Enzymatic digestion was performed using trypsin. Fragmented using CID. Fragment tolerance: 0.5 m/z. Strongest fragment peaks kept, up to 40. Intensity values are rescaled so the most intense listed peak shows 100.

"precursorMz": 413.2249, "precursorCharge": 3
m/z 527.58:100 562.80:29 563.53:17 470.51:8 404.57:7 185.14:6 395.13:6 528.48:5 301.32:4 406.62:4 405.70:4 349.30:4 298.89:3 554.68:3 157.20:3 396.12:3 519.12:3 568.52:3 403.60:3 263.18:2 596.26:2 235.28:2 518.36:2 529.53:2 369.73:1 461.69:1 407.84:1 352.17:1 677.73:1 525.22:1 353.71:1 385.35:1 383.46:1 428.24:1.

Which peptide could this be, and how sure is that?
  IANELTANHVR (0.99)

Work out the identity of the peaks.
185.14 → b2
349.30 → y6^2
470.51 → y8^2
527.58 → y9^2
562.80 → y10^2
596.26 → y5